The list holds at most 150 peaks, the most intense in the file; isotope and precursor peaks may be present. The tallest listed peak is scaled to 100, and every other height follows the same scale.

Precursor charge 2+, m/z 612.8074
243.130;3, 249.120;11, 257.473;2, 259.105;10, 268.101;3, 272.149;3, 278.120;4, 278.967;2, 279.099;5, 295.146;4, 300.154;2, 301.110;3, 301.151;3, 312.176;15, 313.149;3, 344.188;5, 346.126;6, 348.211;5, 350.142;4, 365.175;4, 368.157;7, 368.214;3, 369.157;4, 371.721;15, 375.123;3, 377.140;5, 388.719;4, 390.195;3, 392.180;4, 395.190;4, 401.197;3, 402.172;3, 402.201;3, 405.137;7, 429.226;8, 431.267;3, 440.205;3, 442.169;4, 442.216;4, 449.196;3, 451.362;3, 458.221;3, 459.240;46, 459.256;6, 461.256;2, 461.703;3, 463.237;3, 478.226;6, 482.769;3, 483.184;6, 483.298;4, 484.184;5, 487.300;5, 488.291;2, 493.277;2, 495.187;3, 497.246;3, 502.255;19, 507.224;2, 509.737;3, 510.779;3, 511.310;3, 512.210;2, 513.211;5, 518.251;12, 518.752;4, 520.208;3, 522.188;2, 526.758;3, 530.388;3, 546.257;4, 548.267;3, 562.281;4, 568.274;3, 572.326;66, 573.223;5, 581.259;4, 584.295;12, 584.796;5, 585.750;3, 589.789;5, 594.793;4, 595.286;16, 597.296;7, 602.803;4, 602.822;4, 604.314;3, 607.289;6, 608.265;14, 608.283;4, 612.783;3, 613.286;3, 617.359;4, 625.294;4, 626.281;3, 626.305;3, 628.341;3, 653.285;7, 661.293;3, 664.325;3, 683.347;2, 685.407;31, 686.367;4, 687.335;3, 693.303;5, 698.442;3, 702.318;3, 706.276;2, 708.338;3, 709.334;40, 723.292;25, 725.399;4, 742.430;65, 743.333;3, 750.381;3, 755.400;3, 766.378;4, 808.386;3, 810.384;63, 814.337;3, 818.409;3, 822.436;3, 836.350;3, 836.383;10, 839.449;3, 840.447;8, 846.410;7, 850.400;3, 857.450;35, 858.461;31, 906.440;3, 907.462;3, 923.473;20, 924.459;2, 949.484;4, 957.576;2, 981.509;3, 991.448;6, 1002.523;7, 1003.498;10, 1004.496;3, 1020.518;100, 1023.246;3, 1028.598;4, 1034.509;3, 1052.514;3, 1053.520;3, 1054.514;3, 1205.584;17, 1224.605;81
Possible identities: {"GFYDGLIFHR": "99%"}
Chemical formula: C59H81N15O14
Error: -6.9 ppm
Bonds covered: 8 of 9
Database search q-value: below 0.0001
Measured neutral mass: 1223.600 Da
Labelled peaks: 312.18 y2, 459.24 y3, 572.33 y4, 685.41 y5, 742.43 y6, 371.72 y6^2, 857.45 y7, 429.23 y7^2, 1020.52 y8, 584.30 y9^2, 368.16 b3, 483.18 b4, 653.29 b6, 766.38 b7, 295.15 y2-NH3, 442.22 y3-NH3, 725.40 y6-NH3, 839.45 y7-H2O, 1003.50 y8-NH3, 502.26 y8-NH3^2, 350.14 b3-H2O, 522.19 b5-H2O, 625.29 a6, 1224.61 precursor, 449.20 internal YDGL, 369.16 b3 isotope, 584.80 y9^2 isotope, 858.46 y7 isotope, 1004.50 y8-NH3 isotope

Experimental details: Digestion protease: trypsin.